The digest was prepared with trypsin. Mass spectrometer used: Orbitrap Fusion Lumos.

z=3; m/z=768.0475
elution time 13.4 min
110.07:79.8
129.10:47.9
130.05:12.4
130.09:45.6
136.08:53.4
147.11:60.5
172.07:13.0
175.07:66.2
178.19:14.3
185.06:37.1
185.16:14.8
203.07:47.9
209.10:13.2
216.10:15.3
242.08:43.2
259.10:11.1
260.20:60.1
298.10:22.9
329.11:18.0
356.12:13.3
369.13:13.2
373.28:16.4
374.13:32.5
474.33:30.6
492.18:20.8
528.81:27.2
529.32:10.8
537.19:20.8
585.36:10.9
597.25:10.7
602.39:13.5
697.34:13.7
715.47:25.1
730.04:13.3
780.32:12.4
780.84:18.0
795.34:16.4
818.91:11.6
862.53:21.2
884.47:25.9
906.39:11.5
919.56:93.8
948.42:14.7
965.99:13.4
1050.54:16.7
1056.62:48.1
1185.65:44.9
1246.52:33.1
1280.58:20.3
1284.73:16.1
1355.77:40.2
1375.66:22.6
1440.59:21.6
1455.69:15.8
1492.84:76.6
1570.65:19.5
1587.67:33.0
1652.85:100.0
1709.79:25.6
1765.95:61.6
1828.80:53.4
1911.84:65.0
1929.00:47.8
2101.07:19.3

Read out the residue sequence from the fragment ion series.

The precursor ion at m/z 768.0475 carries charge 3+, so its neutral mass is 2301.121 Da.

y-ion series, C-terminus onward, starting at 19.018 (water plus a proton):
y1 147.11: +128.09 = K
y2 260.20: +113.09 = L/I
y3 373.28: +113.08 = L/I
y4 474.33: +101.05 = T
y5 602.39: +128.06 = Q
y6 715.47: +113.08 = L/I
y7 862.53: +147.06 = F
y8 919.56: +57.03 = G
y9 1056.62: +137.06 = H
y10 1185.65: +129.03 = E
y11 1284.73: +99.08 = V
y12 1355.77: +71.04 = A
y13 1492.84: +137.07 = H
y14 1652.85: +160.01 = C(+57.02)
y15 1765.95: +113.10 = L/I
y16 1929.00: +163.05 = Y
Delta mass, final y ion to intact peptide (MH+): 373.13 = a gap, not read here

b ladder, starting at 1.007 for a proton, read from the N-terminus:
b2 203.07: +202.06 = a gap that fits A + M, or D + S (order open)
b4 374.13: +171.06 = a gap that fits G + N (order open)
b5 537.19: +163.06 = Y
b? 1246.52: +709.33 = a gap, not read here
b? 1440.59: +194.07 = a gap that fits G + H (order open)
b? 1587.67: +147.08 = F
b? 1828.80: +241.13 = a gap that fits L/I + Q (order open)

That gives (202.06 Da)(171.06 Da)YLC(cam)HAVEHGFLQTLLK; these steps do not settle the rest. I and L are not distinguished.

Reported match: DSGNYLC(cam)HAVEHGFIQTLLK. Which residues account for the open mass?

202.06 Da is DS, whose residues add up to 202.059.
171.06 Da is GN, whose residues add up to 171.064.
Its calculated mass is 2301.121 Da, and the precursor gives 2301.121.

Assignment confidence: very strong
Fragment annotation: 147.11 = y1; 260.20 = y2; 373.28 = y3; 474.33 = y4; 602.39 = y5; 715.47 = y6; 862.53 = y7; 919.56 = y8; 1056.62 = y9; 528.81 = y9++; 1185.65 = y10; 1284.73 = y11; 1355.77 = y12; 1492.84 = y13; 1652.85 = y14; 1765.95 = y15; 1929.00 = y16; 1050.54 = y18++; 203.07 = b2; 374.13 = b4; 537.19 = b5; 1246.52 = b11; 1440.59 = b13; 1587.67 = b14; 1828.80 = b16; 129.10 = y1-H2O; 130.09 = y1-NH3; 585.36 = y5-NH3; 185.06 = b2-H2O; 242.08 = b3-H2O; 356.12 = b4-H2O; 1570.65 = b14-NH3; 906.39 = b16-NH3++; 1911.84 = b17-H2O; 175.07 = a2; 172.07 = int. GN; 209.10 = int. HA; 259.10 = int. SGN; 298.10 = int. C(cam)H; 369.13 = int. C(cam)HA; 110.07 = imm. H; 136.08 = imm. Y